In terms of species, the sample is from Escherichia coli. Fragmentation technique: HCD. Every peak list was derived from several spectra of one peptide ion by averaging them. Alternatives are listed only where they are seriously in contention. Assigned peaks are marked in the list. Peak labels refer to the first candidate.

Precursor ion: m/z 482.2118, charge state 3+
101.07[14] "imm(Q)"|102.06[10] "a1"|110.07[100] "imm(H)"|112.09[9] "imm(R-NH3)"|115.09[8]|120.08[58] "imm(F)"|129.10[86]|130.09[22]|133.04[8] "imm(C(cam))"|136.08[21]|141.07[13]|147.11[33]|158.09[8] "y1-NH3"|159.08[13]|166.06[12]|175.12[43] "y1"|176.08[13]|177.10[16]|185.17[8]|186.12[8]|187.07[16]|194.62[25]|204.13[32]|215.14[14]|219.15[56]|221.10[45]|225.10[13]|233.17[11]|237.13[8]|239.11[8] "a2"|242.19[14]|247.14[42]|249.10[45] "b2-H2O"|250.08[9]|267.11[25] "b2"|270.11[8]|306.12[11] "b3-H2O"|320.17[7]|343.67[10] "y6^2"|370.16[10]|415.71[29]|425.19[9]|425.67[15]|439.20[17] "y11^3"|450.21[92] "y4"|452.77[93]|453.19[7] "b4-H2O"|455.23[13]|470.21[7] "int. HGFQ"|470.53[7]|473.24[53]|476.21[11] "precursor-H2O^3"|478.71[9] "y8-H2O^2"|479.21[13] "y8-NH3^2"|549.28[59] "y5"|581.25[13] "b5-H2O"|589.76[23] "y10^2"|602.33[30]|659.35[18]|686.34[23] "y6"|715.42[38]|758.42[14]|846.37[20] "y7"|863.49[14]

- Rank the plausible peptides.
  EHGFQC[Carbamidomethyl]HVGSMR
Confidence: 0.99